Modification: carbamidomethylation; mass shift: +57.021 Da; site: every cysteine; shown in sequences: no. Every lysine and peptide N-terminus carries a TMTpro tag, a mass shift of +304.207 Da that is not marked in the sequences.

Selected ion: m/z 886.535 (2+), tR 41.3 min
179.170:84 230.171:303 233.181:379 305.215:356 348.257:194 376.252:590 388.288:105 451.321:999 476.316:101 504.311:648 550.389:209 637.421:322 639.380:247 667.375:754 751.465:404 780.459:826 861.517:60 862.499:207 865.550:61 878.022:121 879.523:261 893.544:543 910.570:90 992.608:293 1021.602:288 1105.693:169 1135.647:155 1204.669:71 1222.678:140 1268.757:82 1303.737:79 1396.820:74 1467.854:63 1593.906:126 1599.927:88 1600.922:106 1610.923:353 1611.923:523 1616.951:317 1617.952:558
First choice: AQYLLQNSVK
Estimated confidence: high, 99%
PTMs: only the fixed ones | Elemental formula: C68[13C]14H136N16[15N]4O22 | Calculated monoisotopic mass: 1771.0489 Da | Matched intensity: 73% | Bond coverage: 9 of 9 | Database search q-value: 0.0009 | Protein match: Heterogeneous nuclear ribonucleoprotein K (HNRNPK, P61978) | Residues: 447-456 | Neutral mass: 1771.055 Da | Cleavage: one end was not made by the enzyme
Ion assignments: tag ion (305.215), a1 (348.257), b1 (376.252), y1 (451.321), a2 (476.316), b2 (504.311), y2 (550.389), y3 (637.421), a3 (639.380), b3 (667.375), y4 (751.465), b4 (780.459), y5-H2O (861.517), y5-NH3 (862.499), a5 (865.550), precursor-NH3++ (878.022), y5 (879.523), b5 (893.544), y6 (992.608), b6 (1021.602), y7 (1105.693), b7 (1135.647), b8-H2O (1204.669), b8 (1222.678), y8 (1268.757), b9-H2O (1303.737), y9 (1396.820)

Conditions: The sample was obtained from Homo sapiens. Proteolytic enzyme: trypsin. How were the spectra acquired? On Q Exactive HF, using HCD.